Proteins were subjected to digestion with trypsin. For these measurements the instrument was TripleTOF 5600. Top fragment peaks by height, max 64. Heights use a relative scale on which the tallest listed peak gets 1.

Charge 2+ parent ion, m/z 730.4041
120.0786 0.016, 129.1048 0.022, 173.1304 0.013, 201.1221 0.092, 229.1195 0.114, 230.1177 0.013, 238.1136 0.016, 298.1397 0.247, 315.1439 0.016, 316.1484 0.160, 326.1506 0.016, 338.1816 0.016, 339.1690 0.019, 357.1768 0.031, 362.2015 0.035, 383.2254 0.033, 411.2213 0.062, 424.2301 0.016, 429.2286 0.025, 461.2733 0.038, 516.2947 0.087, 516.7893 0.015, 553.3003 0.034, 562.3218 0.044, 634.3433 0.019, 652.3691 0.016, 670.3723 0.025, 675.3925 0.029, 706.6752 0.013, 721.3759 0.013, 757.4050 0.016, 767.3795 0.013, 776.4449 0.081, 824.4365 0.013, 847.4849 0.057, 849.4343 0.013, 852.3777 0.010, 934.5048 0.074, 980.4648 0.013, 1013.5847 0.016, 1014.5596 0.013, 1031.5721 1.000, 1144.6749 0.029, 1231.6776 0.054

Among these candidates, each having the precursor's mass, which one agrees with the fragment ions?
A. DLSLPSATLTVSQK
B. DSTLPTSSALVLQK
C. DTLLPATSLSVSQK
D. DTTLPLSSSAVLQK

Choose A, DLSLPSATLTVSQK. b and y ions that find a matching peak: 14 for A, 0 for B, 2 for C and 0 for D.

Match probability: 0.99
Fragment matches:
a2	201.1221
b2	229.1195
b3-H2O	298.1397
b3	316.1484
int(PSAT)	357.1768
y3	362.2015
b4-H2O	411.2213
b4	429.2286
y4	461.2733
y10 2+	516.2947
y5	562.3218
y6	675.3925
b8-H2O	767.3795
y7	776.4449
y8	847.4849
y9	934.5048
y10-NH3	1014.5596
y10	1031.5721
y11	1144.6749
y12	1231.6776